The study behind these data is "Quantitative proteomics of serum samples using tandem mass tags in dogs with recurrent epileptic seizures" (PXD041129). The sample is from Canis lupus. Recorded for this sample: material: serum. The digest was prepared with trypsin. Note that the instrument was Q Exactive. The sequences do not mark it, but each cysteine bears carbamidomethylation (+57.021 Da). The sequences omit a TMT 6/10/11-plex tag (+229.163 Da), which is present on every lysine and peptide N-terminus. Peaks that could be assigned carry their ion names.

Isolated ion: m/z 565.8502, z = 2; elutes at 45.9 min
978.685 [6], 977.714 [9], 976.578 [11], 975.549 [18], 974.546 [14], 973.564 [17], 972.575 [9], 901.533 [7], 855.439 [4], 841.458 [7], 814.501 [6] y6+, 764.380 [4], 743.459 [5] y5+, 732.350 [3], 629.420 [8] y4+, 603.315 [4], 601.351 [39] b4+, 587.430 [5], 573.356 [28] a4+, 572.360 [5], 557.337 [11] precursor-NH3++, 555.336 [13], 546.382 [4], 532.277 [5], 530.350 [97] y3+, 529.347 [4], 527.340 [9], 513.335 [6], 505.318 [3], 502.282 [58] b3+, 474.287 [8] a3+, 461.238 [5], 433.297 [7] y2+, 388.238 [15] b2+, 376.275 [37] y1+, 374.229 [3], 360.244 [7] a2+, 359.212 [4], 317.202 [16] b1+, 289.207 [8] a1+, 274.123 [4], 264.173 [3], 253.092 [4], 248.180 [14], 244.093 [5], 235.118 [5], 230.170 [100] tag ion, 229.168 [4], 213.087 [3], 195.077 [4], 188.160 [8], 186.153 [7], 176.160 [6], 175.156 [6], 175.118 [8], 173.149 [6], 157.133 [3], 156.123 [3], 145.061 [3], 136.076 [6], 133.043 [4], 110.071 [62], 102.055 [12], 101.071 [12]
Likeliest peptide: SANVPGK
Confidence: 99%
Mods: only the fixed ones; Elemental formula: C44[13C]8H89N11[15N]2O14; Theoretical neutral mass: 1129.6861 Da; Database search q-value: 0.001; Precursor neutral mass: 1129.686 Da; Stretches of unproven order: none